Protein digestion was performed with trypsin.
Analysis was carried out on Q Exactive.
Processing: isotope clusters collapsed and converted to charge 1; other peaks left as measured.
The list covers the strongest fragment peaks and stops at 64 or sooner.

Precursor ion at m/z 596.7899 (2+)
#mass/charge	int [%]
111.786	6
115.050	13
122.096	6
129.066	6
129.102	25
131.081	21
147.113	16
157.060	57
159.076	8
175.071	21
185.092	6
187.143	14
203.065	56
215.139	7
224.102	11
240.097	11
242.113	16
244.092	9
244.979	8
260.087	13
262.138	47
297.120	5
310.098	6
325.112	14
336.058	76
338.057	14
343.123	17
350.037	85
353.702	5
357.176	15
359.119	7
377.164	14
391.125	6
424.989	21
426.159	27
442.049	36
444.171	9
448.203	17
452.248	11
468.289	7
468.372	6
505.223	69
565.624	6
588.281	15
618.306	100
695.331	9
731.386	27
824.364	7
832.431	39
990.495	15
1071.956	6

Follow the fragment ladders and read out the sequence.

The neutral mass calculated from the precursor m/z 596.7899 and charge 2+ is 1191.565 Da.

y series (read from the C-terminus; start 19.018, water plus a proton):
y1 147.113: +128.095 = K
y2 262.138: +115.025 = D
y3 377.164: +115.026 = D
y4 448.203: +71.039 = A
y5 505.223: +57.020 = G
y6 618.306: +113.083 = L/I
y7 731.386: +113.080 = L/I
y8 832.431: +101.045 = T
y10 990.495: +158.064 = a mass that would fit A + S, or G + T
Delta mass, final y ion to intact peptide (MH+): 202.08 = a mass that would fit A + M, or D + S, or T + T

Stepping through the b ions from the N-terminus, beginning from a proton (1.007):
b2 203.065: +202.058 = a mass that would fit A + M, or D + S
b3 260.087: +57.022 = G

Joining the ladders at b 260.087 and y 832.431: 101.06 = T

From these steps alone: {202.058}GTTLLGADDK. I and L are not distinguished.

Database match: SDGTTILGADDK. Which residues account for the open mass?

- SD: calculated 202.059, observed 202.058
Total: 1191.562 Da calculated, 1191.565 Da from the precursor.

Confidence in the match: confident
Fragment assignments: 129.07: GA internal | 129.10: y1-H2O | 131.08: GT-CO internal | 147.11: y1 | 159.08: GT internal | 175.07: a2 | 187.14: TI-CO internal | 203.07: b2 | 215.14: TI internal | 244.09: GAD internal | 260.09: b3 | 262.14: y2 | 343.12: b4-H2O | 357.18: LGAD internal | 359.12: GADD internal | 377.16: y3 | 444.17: b5-H2O | 448.20: y4 | 505.22: y5 | 588.28: prec-NH3^2+ | 618.31: y6 | 731.39: y7 | 832.43: y8 | 990.50: y10